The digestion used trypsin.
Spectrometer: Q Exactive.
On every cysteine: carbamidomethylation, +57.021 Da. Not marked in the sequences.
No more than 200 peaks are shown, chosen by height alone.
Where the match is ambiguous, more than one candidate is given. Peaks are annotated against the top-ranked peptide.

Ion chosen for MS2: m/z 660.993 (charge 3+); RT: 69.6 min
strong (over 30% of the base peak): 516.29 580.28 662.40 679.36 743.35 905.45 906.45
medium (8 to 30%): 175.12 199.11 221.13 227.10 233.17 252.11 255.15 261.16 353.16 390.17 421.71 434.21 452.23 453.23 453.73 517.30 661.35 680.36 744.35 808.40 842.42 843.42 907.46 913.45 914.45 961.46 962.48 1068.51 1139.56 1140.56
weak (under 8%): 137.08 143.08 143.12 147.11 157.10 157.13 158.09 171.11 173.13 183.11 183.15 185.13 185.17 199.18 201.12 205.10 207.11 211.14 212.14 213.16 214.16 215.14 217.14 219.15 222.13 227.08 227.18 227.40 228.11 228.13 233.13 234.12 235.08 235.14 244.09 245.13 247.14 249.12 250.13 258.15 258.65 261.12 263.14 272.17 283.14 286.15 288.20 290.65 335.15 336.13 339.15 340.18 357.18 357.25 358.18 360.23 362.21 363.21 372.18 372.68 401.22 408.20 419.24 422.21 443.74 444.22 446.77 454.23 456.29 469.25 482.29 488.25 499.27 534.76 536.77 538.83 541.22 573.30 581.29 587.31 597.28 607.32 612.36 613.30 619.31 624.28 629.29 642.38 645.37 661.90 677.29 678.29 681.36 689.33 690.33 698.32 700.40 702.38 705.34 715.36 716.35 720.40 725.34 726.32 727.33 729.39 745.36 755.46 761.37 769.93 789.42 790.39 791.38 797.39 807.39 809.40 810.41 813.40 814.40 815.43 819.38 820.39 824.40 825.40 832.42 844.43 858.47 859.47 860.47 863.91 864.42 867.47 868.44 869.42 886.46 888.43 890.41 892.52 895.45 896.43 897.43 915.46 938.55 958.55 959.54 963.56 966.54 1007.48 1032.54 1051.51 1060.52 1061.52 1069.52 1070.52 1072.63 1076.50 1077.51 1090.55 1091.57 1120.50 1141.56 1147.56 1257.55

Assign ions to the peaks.
175.12 is y1, 272.17 is y2, 419.24 is y3, 516.29 is y4, 679.36 is y5, 340.18 is y5++, 808.40 is y6, 905.45 is y7, 453.23 is y7++, 1068.51 is y8, 534.76 is y8++, 1139.56 is y9, 252.11 is b2, 353.16 is b3, 452.23 is b4, 580.28 is b5, 290.65 is b5++, 743.35 is b6, 372.18 is b6++, 842.42 is b7, 421.71 is b7++, 913.45 is b8, 158.09 is y1-NH3, 255.15 is y2-NH3, 499.27 is y4-NH3, 790.39 is y6-H2O, 791.38 is y6-NH3, 888.43 is y7-NH3, 444.22 is y7-H2O++, 235.08 is b2-NH3, 335.15 is b3-H2O, 336.13 is b3-NH3, 434.21 is b4-H2O, 725.34 is b6-H2O, 726.32 is b6-NH3, 824.40 is b7-H2O, 825.40 is b7-NH3, 895.45 is b8-H2O, 896.43 is b8-NH3, 715.36 is a6, 143.12 is VA-CO internal, 171.11 is VA internal, 173.13 is TV-CO internal, 183.11 is TV-H2O internal, 199.11 is PE-CO internal, 201.12 is TV internal, 217.14 is PF-CO internal, 227.10 is PE internal, 228.13 is VQ internal, 233.13 is YP-CO internal, 235.14 is YV-CO internal, 245.13 is PF internal, 261.12 is YP internal, 263.14 is YV internal, 390.17 is YPE internal, 228.11 is PE internal iso1, 422.21 is b7++ iso1, 453.73 is y7++ iso1, 454.23 is y7++ iso2, 517.30 is y4 iso1, 581.29 is b5 iso1, 680.36 is y5 iso1, 681.36 is y5 iso2, 727.33 is b6-NH3 iso1, 744.35 is b6 iso1, 745.36 is b6 iso2, 809.40 is y6 iso1, 843.42 is b7 iso1, 844.43 is b7 iso2, 897.43 is b8-NH3 iso1, 906.45 is y7 iso1, 907.46 is y7 iso2, 914.45 is b8 iso1, 915.46 is b8 iso2, 1069.52 is y8 iso1, 1070.52 is y8 iso2, 1140.56 is y9 iso1, 1141.56 is y9 iso2

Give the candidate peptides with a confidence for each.
NHTVQYVAYPEYPFPR
P(correct): 0.99